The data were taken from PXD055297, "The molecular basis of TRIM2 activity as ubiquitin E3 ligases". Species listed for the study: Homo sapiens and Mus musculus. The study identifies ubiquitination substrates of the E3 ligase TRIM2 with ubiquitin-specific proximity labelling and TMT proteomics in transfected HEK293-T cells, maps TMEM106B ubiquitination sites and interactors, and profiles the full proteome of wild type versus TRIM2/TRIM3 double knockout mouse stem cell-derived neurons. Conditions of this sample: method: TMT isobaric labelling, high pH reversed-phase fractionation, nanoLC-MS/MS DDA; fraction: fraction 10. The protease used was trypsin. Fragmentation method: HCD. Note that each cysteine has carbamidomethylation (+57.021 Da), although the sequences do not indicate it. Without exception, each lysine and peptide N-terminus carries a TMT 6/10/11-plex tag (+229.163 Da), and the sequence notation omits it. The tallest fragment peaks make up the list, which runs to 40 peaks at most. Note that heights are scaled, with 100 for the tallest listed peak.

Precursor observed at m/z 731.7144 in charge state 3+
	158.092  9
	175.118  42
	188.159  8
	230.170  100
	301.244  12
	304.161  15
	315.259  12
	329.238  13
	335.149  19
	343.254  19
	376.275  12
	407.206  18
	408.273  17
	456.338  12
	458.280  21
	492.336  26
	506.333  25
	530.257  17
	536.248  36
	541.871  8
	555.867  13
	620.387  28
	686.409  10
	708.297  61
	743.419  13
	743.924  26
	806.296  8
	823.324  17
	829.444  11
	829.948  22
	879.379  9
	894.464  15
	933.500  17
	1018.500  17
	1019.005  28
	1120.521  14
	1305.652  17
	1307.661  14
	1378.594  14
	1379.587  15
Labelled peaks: y1 = 175.118; y3 = 407.206; y4 = 536.248; y6 = 708.297; y7 = 823.324; y12 = 1378.594; b1 = 329.238; b2 = 458.280; b3++ = 408.273; b5++ = 506.333; b6++ = 555.867; b7++ = 620.387; b9++ = 743.419; b11++ = 829.444; y1-NH3 = 158.092; y7-NH3 = 806.296; a1 = 301.244; intact tag = 230.170; y12 M+1 = 1379.587
Call: VEKPVVEMDGDEMTR - firm
Modified residues: only the fixed ones; Molecular formula: C87[13C]8H159N21[15N]2O31S2; Precursor error: -0.4 ppm; Bond coverage: 11 of 14; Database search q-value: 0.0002; Protein: Isocitrate dehydrogenase [NADP], mitochondrial (Idh2, P54071); Position in protein: 46-60; Organism: Mus musculus; Order not shown by the fragments: P4-V5, G10-D11, M13-T14